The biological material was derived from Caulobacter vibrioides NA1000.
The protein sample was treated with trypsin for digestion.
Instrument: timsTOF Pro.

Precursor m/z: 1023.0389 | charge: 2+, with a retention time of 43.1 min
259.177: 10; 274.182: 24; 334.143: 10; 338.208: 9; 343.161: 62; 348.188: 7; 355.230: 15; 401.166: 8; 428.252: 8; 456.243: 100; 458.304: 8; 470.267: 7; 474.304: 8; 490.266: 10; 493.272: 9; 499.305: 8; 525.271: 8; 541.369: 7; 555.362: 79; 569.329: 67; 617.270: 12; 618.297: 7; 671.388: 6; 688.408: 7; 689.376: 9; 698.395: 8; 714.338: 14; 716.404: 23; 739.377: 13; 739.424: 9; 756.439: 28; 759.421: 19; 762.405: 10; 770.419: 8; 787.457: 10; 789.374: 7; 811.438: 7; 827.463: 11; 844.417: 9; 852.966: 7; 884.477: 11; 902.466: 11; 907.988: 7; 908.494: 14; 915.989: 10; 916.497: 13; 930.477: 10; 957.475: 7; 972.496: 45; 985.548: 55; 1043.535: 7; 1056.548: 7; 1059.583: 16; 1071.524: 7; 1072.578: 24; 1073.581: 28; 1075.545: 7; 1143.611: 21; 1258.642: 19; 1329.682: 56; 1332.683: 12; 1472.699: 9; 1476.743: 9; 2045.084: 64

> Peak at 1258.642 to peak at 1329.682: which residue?
Peak-to-peak difference 71.040; matches alanine (A), residue mass 71.037.

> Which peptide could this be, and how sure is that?
DVQLLFADASTGANSPALVR
Reliability: confident

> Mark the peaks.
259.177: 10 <n/a>; 274.182: 24 <y2>; 334.143: 10 <n/a>; 338.208: 9 <n/a>; 343.161: 62 <b3>; 348.188: 7 <n/a>; 355.230: 15 <n/a>; 401.166: 8 <n/a>; 428.252: 8 <a4>; 456.243: 100 <b4>; 458.304: 8 <y4>; 470.267: 7 <n/a>; 474.304: 8 <n/a>; 490.266: 10 <n/a>; 493.272: 9 <y10²⁺>; 499.305: 8 <n/a>; 525.271: 8 <n/a>; 541.369: 7 <n/a>; 555.362: 79 <y5>; 569.329: 67 <b5>; 617.270: 12 <n/a>; 618.297: 7 <n/a>; 671.388: 6 <n/a>; 688.408: 7 <a6>; 689.376: 9 <n/a>; 698.395: 8 <b6-H2O>; 714.338: 14 <n/a>; 716.404: 23 <b6>; 739.377: 13 <n/a>; 739.424: 9 <y7-NH3>; 756.439: 28 <y7>; 759.421: 19 <n/a>; 762.405: 10 <n/a>; 770.419: 8 <b7-NH3>; 787.457: 10 <n/a>; 789.374: 7 <n/a>; 811.438: 7 <n/a>; 827.463: 11 <y8>; 844.417: 9 <n/a>; 852.966: 7 <n/a>; 884.477: 11 <n/a>; 902.466: 11 <b8>; 907.988: 7 <n/a>; 908.494: 14 <n/a>; 915.989: 10 <y18²⁺>; 916.497: 13 <y18²⁺ 13C>; 930.477: 10 <n/a>; 957.475: 7 <n/a>; 972.496: 45 <n/a>; 985.548: 55 <y10>; 1043.535: 7 <n/a>; 1056.548: 7 <n/a>; 1059.583: 16 <n/a>; 1071.524: 7 <n/a>; 1072.578: 24 <y11>; 1073.581: 28 <y11 13C>; 1075.545: 7 <n/a>; 1143.611: 21 <y12>; 1258.642: 19 <y13>; 1329.682: 56 <y14>; 1332.683: 12 <n/a>; 1472.699: 9 <b15-H2O>; 1476.743: 9 <y15>; 2045.084: 64 <n/a>

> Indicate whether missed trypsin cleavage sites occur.
Missed sites: 0.

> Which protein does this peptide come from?
Chromosome partition protein Smc (smc, B8GZ28), residues 126 to 145.

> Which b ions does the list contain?
b3, b4, b5, b6 and b8.